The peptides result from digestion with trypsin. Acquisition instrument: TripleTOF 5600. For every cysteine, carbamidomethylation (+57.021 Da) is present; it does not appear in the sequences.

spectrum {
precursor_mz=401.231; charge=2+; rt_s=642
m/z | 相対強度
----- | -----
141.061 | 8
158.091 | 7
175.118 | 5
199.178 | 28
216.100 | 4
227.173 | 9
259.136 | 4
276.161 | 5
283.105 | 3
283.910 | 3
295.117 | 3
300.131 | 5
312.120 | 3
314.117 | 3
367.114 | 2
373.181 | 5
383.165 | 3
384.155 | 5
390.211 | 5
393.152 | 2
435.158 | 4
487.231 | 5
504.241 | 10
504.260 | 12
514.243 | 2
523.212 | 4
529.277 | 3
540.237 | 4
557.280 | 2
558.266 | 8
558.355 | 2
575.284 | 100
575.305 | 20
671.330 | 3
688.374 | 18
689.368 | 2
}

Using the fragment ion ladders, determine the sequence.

The precursor ion at m/z 401.231 carries charge 2+, so its neutral mass is 800.447 Da.

y ladder, read from the C-terminal end, beginning with water plus a proton (19.018):
y1 175.118: +156.100 = R
y3 390.211: +215.093 = possibly N + T, or Q + S
y4 504.260: +114.049 = N
y5 575.284: +71.024 = A
y6 688.374: +113.090 = L/I
From the last y ion to the whole peptide (MH+): 113.08 = L/I

Combined: LLAN<215.093>R. These steps give only the mass of each gap. L = Leu or Ile.

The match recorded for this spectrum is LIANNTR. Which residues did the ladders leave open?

215.093 Da is NT, whose residues add up to 215.091.
Whole peptide: calculated 800.450 Da, measured 800.447.

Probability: 0.99
Fragment ions: {"158.09": "y1-NH3", "175.12": "y1", "199.18": "a2", "227.17": "b2", "259.14": "y2-NH3", "300.13": "internal-ANN", "373.18": "y3-NH3", "390.21": "y3", "487.23": "y4-NH3", "504.26": "y4", "557.28": "y5-H2O", "558.27": "y5-NH3", "575.28": "y5", "688.37": "y6"}